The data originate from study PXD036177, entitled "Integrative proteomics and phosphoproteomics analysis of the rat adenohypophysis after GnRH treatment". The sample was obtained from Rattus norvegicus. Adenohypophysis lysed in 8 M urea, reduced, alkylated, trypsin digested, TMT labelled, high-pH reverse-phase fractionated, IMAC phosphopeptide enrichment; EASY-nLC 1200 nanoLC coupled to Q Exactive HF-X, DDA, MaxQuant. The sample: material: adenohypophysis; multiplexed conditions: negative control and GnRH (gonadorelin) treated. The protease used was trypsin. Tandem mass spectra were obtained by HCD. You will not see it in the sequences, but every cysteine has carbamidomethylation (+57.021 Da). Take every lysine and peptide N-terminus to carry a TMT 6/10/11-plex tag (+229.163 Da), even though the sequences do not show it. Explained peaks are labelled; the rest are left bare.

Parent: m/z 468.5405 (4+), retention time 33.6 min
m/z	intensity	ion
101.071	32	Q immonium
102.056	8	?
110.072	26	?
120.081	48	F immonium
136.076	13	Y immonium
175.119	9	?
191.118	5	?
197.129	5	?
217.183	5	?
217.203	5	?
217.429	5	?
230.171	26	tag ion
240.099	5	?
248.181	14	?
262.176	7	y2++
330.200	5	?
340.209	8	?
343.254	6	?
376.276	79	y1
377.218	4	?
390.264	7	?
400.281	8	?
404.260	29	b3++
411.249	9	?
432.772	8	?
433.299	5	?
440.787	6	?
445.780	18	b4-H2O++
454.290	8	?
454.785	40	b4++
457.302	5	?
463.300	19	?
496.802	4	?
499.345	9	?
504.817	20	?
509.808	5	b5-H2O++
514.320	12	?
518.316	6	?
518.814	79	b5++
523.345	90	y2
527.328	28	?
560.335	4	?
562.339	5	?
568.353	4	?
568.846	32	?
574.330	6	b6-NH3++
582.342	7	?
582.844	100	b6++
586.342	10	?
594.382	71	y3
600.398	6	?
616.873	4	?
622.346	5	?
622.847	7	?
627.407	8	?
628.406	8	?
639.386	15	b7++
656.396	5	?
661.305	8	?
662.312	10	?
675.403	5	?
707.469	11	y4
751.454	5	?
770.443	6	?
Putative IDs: {"KGYTQQLAFK": "high, 99%"}
Mods: only the fixed ones; Error: +2.3 ppm; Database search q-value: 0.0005; Observed mass: 1870.133 Da; Residues the ladder does not order: K1-Y3